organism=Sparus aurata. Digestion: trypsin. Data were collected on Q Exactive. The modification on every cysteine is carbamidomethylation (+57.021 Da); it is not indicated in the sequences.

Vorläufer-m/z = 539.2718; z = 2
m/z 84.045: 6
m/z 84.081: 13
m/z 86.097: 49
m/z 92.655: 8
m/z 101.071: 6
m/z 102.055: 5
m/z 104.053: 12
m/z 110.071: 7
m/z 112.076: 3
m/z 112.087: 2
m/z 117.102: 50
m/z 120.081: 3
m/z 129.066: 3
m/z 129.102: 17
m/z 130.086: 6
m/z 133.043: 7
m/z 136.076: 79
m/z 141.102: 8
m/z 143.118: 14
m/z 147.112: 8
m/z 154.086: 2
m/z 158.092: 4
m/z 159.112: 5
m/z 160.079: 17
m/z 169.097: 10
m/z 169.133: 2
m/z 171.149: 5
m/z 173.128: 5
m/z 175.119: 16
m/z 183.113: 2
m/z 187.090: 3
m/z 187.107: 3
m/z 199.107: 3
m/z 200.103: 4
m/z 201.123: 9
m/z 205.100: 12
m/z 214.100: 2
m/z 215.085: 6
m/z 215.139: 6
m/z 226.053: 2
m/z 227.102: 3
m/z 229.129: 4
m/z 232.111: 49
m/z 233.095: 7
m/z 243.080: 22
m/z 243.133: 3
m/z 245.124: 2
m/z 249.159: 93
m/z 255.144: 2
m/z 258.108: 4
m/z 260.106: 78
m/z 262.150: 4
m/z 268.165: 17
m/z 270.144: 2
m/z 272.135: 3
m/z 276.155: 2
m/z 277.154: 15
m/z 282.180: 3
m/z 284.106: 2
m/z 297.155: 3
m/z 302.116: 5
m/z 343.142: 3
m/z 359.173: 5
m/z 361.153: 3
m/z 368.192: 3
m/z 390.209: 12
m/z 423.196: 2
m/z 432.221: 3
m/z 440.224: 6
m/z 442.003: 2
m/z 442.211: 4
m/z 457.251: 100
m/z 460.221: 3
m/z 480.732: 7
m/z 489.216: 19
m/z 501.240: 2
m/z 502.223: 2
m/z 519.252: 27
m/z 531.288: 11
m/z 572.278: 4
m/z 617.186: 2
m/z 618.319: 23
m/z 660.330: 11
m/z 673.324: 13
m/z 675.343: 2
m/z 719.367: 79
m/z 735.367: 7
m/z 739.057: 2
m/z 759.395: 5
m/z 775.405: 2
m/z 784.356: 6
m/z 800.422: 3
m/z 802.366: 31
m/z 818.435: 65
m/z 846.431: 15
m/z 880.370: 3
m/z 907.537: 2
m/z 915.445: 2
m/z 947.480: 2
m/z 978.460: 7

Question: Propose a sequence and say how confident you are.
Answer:
- VCVTVEQSR | very strong, 99%

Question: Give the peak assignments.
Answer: immonium E-H2O 84.045; immonium Q 101.071; immonium E 102.055; immonium R-NH3 112.087; immonium C(cam) 133.043; y1-NH3 158.092; y1 175.119; a2 232.111; y2-NH3 245.124; b2 260.106; y2 262.150; CVT-H2O internal 343.142; b3 359.173; CVT internal 361.153; y3 390.209; b4-H2O 442.211; b4 460.221; y8-H2O^2 480.732; y4-H2O 501.240; y4-NH3 502.223; y4 519.252; y5 618.319; y6 719.367; y7-H2O 800.422; y7 818.435; y8 978.460
Probably mixed in: YIETDPANR [z=2] - b2 277.154; y4 457.251; y5 572.278; y6 673.324; y7 802.366